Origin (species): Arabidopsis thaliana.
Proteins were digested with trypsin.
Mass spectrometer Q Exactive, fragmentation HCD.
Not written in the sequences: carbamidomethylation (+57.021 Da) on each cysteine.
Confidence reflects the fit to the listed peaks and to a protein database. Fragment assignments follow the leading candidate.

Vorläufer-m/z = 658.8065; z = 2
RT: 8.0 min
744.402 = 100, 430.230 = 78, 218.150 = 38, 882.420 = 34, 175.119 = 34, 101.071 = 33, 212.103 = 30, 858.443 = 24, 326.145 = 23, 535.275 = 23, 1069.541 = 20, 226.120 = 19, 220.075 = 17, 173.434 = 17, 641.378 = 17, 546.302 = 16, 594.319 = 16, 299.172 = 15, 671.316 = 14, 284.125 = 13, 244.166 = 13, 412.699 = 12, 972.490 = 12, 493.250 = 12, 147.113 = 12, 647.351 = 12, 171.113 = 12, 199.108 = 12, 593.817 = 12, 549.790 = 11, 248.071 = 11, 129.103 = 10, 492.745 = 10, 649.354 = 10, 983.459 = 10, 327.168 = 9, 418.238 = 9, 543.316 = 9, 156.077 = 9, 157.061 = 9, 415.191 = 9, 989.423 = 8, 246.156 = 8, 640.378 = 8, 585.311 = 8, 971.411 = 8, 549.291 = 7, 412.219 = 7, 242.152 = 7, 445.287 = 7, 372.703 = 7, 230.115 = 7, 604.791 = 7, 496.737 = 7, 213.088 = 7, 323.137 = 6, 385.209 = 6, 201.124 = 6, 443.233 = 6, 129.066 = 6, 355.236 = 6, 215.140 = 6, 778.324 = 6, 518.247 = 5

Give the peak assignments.
y(1) = 175.119; TGA-H2O internal = 212.103; a(2) = 220.075; TGA internal = 230.115; b(2) = 248.071; PNN internal = 326.145; PTGA internal = 327.168; y(8)++ = 372.703; y(4) = 418.238; y(11)++ = 535.275; y(6) = 546.302; y(7) = 647.351; y(8) = 744.402; y(9) = 858.443; y(10) = 972.490; y(11) = 1069.541

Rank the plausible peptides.
CSPNNPTGAAATR, confident

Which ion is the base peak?
Ion y(8) is the peak at m/z 744.402: the last 8 residues (PTGAAATR), charge 1+.

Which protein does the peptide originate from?
LL-diaminopimelate aminotransferase, chloroplastic (DAP, Q93ZN9), residues 240 to 252.

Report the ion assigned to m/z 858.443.
m/z 858.443 is y(9): the last 9 residues (NPTGAAATR), charge 1+.

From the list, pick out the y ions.
y1, y4, y6, y7, y8, y9, y10 and y11.